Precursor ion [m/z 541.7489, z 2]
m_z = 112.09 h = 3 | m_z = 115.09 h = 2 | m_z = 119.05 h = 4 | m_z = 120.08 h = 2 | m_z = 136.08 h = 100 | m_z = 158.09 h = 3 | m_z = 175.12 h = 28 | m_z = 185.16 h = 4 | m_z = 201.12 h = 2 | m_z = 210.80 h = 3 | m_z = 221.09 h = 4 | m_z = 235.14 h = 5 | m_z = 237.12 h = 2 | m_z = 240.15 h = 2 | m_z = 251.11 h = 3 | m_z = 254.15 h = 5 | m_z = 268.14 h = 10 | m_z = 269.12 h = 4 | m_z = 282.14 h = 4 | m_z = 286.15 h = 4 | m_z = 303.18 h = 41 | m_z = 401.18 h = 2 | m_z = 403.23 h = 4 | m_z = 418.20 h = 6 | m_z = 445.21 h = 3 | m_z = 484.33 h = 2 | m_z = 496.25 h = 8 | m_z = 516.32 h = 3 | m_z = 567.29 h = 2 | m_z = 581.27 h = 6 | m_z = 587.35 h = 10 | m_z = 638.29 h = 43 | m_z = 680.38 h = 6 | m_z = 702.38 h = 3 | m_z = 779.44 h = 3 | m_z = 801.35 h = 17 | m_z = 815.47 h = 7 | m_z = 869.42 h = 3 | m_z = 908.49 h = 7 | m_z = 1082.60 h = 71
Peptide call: (-17.03)-QAVYGYDQR 0.99
Modified residues: cyclisation to pyroglutamate on the N-terminus; Calculated monoisotopic mass: 1081.4829 Da; Mass error: +0.3 ppm; Intensity explained: 61%; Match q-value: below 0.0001; From protein: Uncharacterized oxidoreductase YrbE (yrbE, O05389); Residues: 234-242; Species: Bacillus subtilis
Matched peaks: Imm-Y (136.08), y5 (638.29), y2 (303.18), y1 (175.12), y6 (801.35), y4 (581.27), y3 (418.20), a3 (254.15), y2-NH3 (286.15), int(YG) (221.09), b3 (282.14), y1-NH3 (158.09), Imm-R-NH3 (112.09), b4 (445.21), y6²⁺ (401.18)

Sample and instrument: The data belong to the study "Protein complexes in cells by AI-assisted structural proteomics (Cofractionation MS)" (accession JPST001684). The sample under study is from Bacillus subtilis subsp. subtilis str. 168. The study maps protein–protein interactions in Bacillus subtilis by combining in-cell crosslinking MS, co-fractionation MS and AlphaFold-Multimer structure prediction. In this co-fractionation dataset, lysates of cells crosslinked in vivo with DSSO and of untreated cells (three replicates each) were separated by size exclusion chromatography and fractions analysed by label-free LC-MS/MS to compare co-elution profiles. Sample details: strain: 168. The peptides result from digestion with trypsin. MS used: Q Exactive.